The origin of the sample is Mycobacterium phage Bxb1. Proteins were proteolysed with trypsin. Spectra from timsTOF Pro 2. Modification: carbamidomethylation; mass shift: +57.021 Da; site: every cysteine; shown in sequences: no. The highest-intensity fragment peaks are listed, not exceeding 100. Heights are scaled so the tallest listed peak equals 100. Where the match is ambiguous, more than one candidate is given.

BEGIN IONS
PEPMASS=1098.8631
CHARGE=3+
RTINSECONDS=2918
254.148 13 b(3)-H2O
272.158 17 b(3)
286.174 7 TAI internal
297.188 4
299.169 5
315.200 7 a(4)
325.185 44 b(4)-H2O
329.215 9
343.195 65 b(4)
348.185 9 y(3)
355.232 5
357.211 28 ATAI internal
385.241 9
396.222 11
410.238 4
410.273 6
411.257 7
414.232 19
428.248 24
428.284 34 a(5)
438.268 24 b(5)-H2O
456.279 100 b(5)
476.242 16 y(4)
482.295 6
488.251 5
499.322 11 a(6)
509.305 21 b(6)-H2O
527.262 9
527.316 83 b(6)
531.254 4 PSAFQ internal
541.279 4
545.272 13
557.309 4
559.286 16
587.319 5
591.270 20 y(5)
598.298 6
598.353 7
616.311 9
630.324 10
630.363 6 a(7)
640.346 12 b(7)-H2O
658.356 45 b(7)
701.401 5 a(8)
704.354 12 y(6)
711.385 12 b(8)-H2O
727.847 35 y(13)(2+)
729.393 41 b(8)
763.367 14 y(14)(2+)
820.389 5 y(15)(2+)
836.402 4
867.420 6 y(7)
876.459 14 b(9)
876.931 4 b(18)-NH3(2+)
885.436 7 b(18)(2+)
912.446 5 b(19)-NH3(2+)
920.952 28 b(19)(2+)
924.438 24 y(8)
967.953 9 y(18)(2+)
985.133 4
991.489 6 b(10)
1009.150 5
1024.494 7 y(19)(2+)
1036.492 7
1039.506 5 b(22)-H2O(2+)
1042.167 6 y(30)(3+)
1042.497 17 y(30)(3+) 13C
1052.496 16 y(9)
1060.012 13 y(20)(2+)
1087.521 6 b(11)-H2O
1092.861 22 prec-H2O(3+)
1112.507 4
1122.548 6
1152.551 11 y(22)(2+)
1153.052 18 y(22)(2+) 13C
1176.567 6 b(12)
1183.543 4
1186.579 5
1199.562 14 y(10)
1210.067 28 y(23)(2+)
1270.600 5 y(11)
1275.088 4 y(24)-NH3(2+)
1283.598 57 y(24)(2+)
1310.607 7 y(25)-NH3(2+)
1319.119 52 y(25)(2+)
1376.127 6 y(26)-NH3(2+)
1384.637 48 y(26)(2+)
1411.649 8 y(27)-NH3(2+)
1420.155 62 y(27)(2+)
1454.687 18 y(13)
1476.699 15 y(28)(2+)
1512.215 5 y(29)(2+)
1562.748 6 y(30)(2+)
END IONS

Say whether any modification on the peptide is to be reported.
No modification to report.

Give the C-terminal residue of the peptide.
K, that is, lysine.

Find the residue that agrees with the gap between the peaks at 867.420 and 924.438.
Between the peaks lies a gap of 57.018, matching glycine (G), for which the residue mass is 57.021.

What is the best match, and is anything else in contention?
VATAIAMAFDNAALHGTNAPSAFQGYLDQSNK
Confidence: confident, 99%
Other candidates: none close